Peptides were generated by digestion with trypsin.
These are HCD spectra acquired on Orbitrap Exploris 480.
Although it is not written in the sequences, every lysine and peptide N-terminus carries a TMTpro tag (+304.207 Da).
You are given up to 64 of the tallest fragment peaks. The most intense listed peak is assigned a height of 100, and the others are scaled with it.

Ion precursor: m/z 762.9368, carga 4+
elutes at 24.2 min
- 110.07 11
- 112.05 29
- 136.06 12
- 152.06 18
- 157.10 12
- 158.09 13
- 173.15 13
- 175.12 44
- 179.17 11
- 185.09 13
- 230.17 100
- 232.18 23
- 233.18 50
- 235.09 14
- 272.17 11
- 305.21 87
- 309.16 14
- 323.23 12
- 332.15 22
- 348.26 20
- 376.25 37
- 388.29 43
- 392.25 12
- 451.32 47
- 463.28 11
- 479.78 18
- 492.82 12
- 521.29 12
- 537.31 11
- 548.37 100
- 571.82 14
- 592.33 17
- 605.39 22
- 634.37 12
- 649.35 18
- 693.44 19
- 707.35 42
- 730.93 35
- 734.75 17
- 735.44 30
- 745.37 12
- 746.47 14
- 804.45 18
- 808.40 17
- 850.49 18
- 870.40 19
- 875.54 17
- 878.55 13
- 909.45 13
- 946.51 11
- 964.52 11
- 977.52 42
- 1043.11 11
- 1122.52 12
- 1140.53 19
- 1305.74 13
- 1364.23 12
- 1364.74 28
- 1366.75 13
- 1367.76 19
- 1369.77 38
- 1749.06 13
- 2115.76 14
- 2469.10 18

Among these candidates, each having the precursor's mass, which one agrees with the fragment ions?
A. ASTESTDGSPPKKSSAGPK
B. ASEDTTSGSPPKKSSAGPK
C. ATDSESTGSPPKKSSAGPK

Choice B (ASEDTTSGSPPKKSSAGPK).

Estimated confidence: 99%
Ion assignments: 451.32 y1, 548.37 y2, 605.39 y3, 850.49 y6, 376.25 b1, 463.28 b2, 592.33 b3, 707.35 b4, 808.40 b5, 909.45 b6, 1140.53 b9, 1122.52 b9-H2O, 348.26 a1, 305.21 tag ion